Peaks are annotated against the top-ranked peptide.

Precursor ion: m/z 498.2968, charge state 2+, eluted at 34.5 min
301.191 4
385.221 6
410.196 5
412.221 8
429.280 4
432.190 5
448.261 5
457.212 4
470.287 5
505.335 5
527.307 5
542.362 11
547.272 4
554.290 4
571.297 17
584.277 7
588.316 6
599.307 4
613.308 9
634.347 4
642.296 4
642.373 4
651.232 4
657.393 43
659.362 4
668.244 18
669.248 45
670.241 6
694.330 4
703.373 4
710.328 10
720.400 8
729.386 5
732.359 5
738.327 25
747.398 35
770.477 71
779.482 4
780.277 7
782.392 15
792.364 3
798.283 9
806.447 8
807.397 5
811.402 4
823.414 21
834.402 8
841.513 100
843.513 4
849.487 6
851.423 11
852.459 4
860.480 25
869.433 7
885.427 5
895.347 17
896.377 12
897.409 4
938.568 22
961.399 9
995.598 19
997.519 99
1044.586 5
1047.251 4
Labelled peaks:
  301.191 y3+
  429.280 y4+
  542.362 y5+
  657.393 y6+
  770.477 y7+
  841.513 y8+
  938.568 y9+
  849.487 b9+
Top hit: GPALDIKGPK - secure, 99%
Elemental formula: C45H78N12O13
Calculated monoisotopic mass: 994.5811 Da
Mass error: -2.1 ppm
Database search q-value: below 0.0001

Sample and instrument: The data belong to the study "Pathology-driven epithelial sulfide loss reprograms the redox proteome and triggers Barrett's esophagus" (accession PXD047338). The sample originates from Homo sapiens. Sample details: material: esophageal biopsy. For digestion, trypsin was used. The instrument in this experiment was timsTOF Pro 2.